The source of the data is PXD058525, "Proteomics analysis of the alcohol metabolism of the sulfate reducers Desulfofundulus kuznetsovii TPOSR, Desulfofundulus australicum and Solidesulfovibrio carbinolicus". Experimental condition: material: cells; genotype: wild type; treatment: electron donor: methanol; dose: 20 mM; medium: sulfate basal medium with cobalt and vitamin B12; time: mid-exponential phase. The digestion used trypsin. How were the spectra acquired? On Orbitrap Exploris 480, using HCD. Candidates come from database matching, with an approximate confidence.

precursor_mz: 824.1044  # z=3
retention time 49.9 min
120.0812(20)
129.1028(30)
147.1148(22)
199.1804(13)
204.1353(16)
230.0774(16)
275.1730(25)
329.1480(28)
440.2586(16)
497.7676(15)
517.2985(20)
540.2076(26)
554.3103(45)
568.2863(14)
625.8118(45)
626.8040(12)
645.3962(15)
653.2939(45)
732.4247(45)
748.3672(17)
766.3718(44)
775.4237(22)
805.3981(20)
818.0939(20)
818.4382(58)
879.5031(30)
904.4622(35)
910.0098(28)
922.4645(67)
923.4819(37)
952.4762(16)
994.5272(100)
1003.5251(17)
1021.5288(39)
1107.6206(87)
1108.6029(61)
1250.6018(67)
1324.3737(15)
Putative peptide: ESADHLLGVVNDILDFSKIEAGK
Probability: 99%
Modifications: none; Bond coverage: 16 of 22; Source protein: histidine kinase (C3Y92_01945, A0A4P6HLW8); Observed mass: 2469.291 Da; Order not shown by the fragments: E1-H5, G8-V9, I19-E20
Peaks accounted for: imm F at 120.0812, y1-H2O at 129.1028, y1 at 147.1148, y2 at 204.1353, internal-ND at 230.0774, y3 at 275.1730, internal-VND at 329.1480, y8²⁺ at 440.2586, y9²⁺ at 497.7676, y5 at 517.2985, b5 at 540.2076, y10²⁺ at 554.3103, b11²⁺ at 568.2863, b12²⁺ at 625.8118, y6 at 645.3962, b6 at 653.2939, y7 at 732.4247, b7-H2O at 748.3672, b7 at 766.3718, b8-H2O at 805.3981, p-H2O³⁺ at 818.0939, p-NH3³⁺ at 818.4382, y8 at 879.5031, b9-H2O at 904.4622, b9 at 922.4645, y9 at 994.5272, b10-H2O at 1003.5251, b10 at 1021.5288, y10 at 1107.6206, b12 at 1250.6018